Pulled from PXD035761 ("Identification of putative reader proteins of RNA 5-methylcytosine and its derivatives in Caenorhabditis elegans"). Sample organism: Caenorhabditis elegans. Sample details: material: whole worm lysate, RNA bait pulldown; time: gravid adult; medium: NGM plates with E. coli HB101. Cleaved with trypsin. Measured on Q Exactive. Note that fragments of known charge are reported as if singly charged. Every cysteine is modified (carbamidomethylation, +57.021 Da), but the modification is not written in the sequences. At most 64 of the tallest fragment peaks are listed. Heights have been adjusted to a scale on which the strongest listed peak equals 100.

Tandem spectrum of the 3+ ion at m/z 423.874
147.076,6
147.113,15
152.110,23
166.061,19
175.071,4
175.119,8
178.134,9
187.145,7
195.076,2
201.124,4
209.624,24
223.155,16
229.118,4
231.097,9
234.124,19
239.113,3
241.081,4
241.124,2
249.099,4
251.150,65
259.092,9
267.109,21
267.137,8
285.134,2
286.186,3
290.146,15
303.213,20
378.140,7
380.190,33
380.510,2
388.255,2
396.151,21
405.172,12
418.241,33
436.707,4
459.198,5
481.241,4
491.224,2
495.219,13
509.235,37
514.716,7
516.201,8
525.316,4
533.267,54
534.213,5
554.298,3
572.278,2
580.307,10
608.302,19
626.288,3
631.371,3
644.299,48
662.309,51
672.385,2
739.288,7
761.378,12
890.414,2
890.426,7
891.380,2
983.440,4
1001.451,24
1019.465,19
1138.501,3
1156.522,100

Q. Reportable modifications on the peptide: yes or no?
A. No modification to report.

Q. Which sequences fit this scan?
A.
1. LHEEVEDDRK - 99%

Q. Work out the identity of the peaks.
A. y9 (1156.522) | b2 (251.150) | y4 (533.267) | y5 (662.309) | y5-H2O (644.299) | b4 (509.235) | y3 (418.241) | b3 (380.190) | y8-H2O (1001.451) | y3++ (209.624) | y2++ (152.110) | int. HE (267.109) | int. HEE (396.151) | y2 (303.213) | b5 (608.302) | y8 (1019.465) | a2 (223.155) | y1 (147.113) | int. HEEV (495.219) | y6 (761.378) | a5 (580.307) | int. EE (259.092) | int. EE-CO (231.097) | int. EDDR (516.201) | y4++ (267.137) | int. HEE-H2O (378.140) | y7 (890.426) | int. EV-CO (201.124) | int. HE-H2O (249.099) | int. EE-H2O (241.081) | a4 (481.241) | int. EV (229.118) | y7-H2O++ (436.707) | y2-NH3 (286.186) | int. HE-CO (239.113) | y9-H2O (1138.501) | b4-H2O (491.224)

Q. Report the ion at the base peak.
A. That's y9 at m/z 1156.522, in other words the last 9 residues (HEEVEDDRK), charge 1+.

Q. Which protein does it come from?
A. Putative H/ACA ribonucleoprotein complex subunit 4 (dkc-1, O17919), residues 147 to 156.

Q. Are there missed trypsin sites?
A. The number of missed sites is 1: after R9.